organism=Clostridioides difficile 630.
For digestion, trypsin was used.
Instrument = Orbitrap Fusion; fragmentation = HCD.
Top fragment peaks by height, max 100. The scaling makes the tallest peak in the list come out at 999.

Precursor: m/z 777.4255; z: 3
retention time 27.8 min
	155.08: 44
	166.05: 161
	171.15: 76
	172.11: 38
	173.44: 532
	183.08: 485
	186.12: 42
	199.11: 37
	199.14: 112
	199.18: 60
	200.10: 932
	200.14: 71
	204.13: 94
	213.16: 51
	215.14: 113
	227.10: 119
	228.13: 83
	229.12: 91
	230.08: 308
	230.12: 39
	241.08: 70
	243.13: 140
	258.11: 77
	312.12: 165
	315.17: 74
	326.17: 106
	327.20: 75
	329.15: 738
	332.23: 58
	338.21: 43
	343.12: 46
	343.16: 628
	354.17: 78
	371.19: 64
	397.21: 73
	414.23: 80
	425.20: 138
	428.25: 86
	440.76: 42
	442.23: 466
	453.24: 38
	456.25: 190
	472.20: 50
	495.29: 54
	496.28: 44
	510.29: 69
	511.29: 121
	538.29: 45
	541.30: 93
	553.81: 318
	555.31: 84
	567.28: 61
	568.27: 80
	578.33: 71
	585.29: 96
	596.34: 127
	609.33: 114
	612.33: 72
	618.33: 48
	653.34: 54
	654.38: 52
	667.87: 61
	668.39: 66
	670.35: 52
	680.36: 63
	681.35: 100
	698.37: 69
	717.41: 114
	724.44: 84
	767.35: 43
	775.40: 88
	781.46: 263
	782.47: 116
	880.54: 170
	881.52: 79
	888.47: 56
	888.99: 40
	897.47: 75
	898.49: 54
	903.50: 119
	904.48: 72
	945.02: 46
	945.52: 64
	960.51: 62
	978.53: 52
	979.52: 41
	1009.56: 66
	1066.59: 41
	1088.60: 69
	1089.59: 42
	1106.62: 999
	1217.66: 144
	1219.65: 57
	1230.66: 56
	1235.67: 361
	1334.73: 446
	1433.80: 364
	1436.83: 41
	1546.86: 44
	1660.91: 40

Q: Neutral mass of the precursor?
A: 2329.255 Da, where the mass equals 3 times (m/z − 1.00728).

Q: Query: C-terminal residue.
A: Lysine (K)

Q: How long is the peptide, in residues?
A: Its length is 21 residues.

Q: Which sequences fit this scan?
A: AQELIN(+0.98)NIVVEPEVGKTYKGK
Certainty: probable, 85%
Other candidates: AQELINN(+0.98)IVVEPEVGKTYKGK (outside chance, 10%)
Same sequence; the site is what is uncertain.

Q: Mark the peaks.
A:
1106.62  y10
200.10  b2
329.15  b3
343.16  internal IN(+0.98)N
183.08  b2-NH3
442.23  b4
1334.73  y12
1433.80  y13
1235.67  y11
553.81  y10++
230.08  internal N(+0.98)N
781.46  y7
456.25  internal LIN(+0.98)N
880.54  y8
312.12  b3-NH3
1217.66  y11-H2O
243.13  internal EL
425.20  b4-NH3
596.34  y5
511.29  internal PEVGK
227.10  internal EP
609.33  y11-H2O++
717.41  y13++
215.14  internal EL-CO
199.14  internal VV
326.17  internal VEP
204.13  y2
229.12  internal IN(+0.98)
555.31  b5
724.44  y6
228.13  internal NI
414.23  a4
258.11  internal QE
171.15  internal VV-CO
327.20  internal NIV
897.47  b8
612.33  internal PEVGKT
578.33  y5-H2O
200.14  internal NI-CO
1088.60  y10-H2O
1009.56  y9
371.19  internal QEL
945.52  y17++ isotope
667.87  y12++
332.23  y3
888.47  y16++
495.29  y4
978.53  b9-H2O
670.35  b6
213.16  internal IV
618.33  y11++
945.02  y17++
538.29  b5-NH3
496.28  y9-H2O++
1546.86  y14
767.35  b7-NH3
440.76  y8++
186.12  y2-H2O
1089.59  y10-NH3
979.52  b9-NH3
1660.91  y15
172.11  a2
199.11  internal EP-CO

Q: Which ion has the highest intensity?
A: m/z 1106.62 is labelled y10, which refers to the last 10 residues (PEVGKTYKGK), charge 1+.

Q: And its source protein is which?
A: Polyribonucleotide nucleotidyltransferase (pnp, Q18BI4), residues 610 to 630.